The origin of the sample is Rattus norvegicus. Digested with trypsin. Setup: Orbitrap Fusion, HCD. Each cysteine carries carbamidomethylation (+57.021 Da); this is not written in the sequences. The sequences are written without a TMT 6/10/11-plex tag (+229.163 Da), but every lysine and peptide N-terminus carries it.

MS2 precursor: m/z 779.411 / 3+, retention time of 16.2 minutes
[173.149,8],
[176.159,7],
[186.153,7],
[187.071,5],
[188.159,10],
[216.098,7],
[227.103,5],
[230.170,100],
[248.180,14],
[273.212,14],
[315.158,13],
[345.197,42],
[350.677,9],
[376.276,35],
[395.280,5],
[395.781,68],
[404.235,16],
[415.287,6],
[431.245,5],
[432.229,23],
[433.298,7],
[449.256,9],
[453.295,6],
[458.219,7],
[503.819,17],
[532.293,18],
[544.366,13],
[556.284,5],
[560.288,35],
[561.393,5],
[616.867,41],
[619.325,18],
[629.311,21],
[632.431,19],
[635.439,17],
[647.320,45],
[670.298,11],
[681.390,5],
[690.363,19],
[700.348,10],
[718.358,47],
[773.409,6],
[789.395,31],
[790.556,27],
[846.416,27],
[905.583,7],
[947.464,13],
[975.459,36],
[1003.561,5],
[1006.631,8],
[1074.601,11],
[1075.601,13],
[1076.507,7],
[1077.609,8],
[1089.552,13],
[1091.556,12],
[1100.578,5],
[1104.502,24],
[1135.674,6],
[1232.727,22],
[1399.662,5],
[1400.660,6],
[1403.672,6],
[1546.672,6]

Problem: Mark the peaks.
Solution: 187.07 int GE, 216.10 int SQ, 227.10 int EP, 230.17 whole tag, 345.20 b1, 376.28 y1, 395.78 y3++, 404.24 a2, 415.29 int GK, 432.23 b2, 453.30 y4++, 503.82 y5++, 532.29 a3, 560.29 b3, 616.87 y7++, 619.33 a4, 629.31 b4-H2O, 647.32 b4, 681.39 y8++, 690.36 a5, 700.35 b5-H2O, 718.36 b5, 773.41 p-H2O+++, 789.40 b6, 790.56 y3, 846.42 b7, 905.58 y4, 947.46 a8, 975.46 b8, 1006.63 y5, 1076.51 a9, 1104.50 b9, 1135.67 y6, 1232.73 y7, 1546.67 b13

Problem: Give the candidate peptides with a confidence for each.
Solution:
1. DSQSAAGEEPETDGKK: 99%

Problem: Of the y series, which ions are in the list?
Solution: y1, y3, y4, y5, y6, y7 and y8.